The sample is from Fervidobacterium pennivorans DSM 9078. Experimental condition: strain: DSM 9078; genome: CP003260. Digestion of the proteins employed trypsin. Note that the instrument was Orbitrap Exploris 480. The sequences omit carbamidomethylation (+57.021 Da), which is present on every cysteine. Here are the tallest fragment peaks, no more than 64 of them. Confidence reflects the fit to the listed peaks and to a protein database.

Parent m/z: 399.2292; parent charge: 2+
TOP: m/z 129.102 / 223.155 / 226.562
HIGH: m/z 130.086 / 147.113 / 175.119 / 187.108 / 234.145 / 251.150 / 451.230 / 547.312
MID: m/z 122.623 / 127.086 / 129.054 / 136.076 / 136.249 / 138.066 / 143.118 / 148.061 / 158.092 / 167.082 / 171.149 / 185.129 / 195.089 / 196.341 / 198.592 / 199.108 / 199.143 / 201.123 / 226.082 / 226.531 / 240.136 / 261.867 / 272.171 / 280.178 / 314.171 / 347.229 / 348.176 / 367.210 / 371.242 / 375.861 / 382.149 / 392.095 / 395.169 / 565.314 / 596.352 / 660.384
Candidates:
#1 HIAELSK, probability 99%
Share of listed intensity explained: 46% | Precursor neutral mass: 796.444 Da | Residues whose order the peaks leave open: H1-I2, A3-E4
Interpreted peaks: 129.102 y1-H2O | 223.155 a2 | 251.150 b2 | 547.312 y5 | 147.113 y1 | 234.145 y2 | 130.086 y1-NH3 | 451.230 b4 | 314.171 int. IAE | 347.229 y3